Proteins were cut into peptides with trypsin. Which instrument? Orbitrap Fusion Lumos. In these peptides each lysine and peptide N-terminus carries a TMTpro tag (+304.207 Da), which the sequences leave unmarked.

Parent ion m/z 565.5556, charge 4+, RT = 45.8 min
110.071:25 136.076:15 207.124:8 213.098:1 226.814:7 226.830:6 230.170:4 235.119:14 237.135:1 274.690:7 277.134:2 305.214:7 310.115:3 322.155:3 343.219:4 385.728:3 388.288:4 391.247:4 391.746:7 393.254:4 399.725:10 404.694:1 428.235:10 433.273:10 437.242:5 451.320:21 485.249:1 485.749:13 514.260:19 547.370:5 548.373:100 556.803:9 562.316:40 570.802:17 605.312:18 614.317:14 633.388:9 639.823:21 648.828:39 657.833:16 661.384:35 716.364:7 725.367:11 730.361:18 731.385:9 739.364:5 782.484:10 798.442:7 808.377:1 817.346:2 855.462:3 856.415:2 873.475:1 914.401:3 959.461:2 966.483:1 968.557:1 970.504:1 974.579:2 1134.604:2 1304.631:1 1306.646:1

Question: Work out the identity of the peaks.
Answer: 110.071 is H immonium | 136.076 is Y immonium | 207.124 is PH-CO internal | 235.119 is PH internal | 237.135 is VH internal | 274.690 is y2 2+ | 305.214 is whole tag | 310.115 is HGN(deam) internal | 343.219 is y3 2+ | 391.746 is y4 2+ | 399.725 is b4 2+ | 428.235 is b5 2+ | 433.273 is b1 | 451.320 is y1 | 485.749 is b6 2+ | 514.260 is b7 2+ | 548.373 is y2 | 562.316 is b2 | 570.802 is b8 2+ | 605.312 is b9-H2O 2+ | 614.317 is b9 2+ | 633.388 is a3 | 648.828 is b10-H2O 2+ | 657.833 is b10 2+ | 661.384 is b3 | 730.361 is b11-H2O 2+ | 731.385 is y11 2+ | 739.364 is b11 2+ | 782.484 is y4 | 798.442 is b4 | 855.462 is b5 | 856.415 is b13 2+

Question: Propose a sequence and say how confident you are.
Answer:
- QEVHGN(deam)GLSSYPHPK	99%

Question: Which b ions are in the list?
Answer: b1, b2, b3, b4, b5, b6, b7, b8, b9, b10, b11 and b13.